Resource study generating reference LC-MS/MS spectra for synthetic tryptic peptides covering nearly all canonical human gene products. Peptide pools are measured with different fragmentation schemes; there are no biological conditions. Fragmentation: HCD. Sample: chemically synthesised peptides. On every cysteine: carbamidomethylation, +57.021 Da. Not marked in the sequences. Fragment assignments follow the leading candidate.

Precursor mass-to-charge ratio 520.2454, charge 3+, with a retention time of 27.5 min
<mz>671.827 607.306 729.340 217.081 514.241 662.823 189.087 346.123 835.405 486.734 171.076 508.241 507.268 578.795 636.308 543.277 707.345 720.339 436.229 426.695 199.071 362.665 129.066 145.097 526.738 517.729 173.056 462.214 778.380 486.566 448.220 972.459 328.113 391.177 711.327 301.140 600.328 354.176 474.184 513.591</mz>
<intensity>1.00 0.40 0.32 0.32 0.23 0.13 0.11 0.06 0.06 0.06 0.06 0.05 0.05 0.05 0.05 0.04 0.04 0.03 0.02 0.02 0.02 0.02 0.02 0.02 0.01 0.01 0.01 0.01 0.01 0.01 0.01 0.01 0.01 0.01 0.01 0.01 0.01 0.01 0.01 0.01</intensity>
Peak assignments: 129.066 int. GA, 189.087 a2, 199.071 b2-H2O, 217.081 b2, 328.113 b3-H2O, 346.123 b3, 354.176 y6^2, 362.665 b7^2, 391.177 b8^2, 426.695 b9^2, 436.229 y3, 448.220 y13^3, 462.214 b10^2, 474.184 b5, 486.566 y14^3, 486.734 y9^2, 507.268 y4, 514.241 precursor-H2O^3, 517.729 b11-H2O^2, 526.738 b11^2, 543.277 y10^2, 578.795 y11^2, 607.306 y12^2, 636.308 y5, 662.823 y13-H2O^2, 671.827 y13^2, 707.345 y6, 720.339 y14-H2O^2, 729.340 y14^2, 778.380 y7, 835.405 y8, 972.459 y9
Candidate sequences:
  TDEGALHGAAEANFR	99%
Elemental formula: C65H99N21O24
Mass error: -1.8 ppm
Intensity explained: 95%
Bonds covered: 12 of 14